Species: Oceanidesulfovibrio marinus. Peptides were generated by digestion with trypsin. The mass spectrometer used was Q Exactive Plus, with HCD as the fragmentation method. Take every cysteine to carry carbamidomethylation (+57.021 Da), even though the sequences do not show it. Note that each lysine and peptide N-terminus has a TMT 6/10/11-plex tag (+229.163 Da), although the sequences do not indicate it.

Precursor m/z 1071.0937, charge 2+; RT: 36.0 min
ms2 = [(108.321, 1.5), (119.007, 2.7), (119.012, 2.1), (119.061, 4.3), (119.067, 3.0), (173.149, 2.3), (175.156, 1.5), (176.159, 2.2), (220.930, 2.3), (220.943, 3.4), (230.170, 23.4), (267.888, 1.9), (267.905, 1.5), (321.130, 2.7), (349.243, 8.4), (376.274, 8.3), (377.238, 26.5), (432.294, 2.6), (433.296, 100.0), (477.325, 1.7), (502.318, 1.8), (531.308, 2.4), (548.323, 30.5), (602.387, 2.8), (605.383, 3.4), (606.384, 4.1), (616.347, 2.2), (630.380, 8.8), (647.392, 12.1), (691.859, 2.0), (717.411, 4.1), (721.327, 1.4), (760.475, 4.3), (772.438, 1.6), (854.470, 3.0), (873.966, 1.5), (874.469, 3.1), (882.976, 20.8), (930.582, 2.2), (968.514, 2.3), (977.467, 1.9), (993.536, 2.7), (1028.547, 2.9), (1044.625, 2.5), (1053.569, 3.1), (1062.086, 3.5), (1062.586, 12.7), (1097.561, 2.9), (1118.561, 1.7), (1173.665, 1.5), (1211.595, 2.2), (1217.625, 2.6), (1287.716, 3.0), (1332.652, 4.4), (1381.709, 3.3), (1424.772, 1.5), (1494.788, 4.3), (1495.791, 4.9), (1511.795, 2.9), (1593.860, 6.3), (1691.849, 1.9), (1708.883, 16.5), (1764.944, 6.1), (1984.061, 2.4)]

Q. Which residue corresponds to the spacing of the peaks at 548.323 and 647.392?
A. The residue matching the gap of 99.069 is valine (V), residue mass 99.068.

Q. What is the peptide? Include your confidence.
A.
#1 FPGVSHNENGLIVN(deam)GK, very strong, 99%

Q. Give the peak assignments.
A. 433.296 = y2 | 548.323 = y3 | 377.238 = b1 | 230.170 = whole tag | 882.976 = y15++ | 1708.883 = b14 | 1062.586 = parent-NH3++ | 647.392 = y4 | 630.380 = b4 | 349.243 = a1 | 376.274 = y1 | 1593.860 = b13 | 1764.944 = y15 | 1495.791 = b12 iso1 | 760.475 = y5 | 1494.788 = b12 | 717.411 = b5 | 1062.086 = parent-H2O++ | 1381.709 = b11 | 874.469 = y15-H2O++ iso1 | 1287.716 = y10 | 854.470 = b6 | 1097.561 = b8 | 1511.795 = y12 | 602.387 = a4 | 1044.625 = y8 | 531.308 = b3 | 968.514 = b7 | 930.582 = y7 | 1211.595 = b9 | 1691.849 = b14-NH3 | 1424.772 = y11 | 1173.665 = y9 | 873.966 = y15-H2O++

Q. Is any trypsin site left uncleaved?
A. No, none.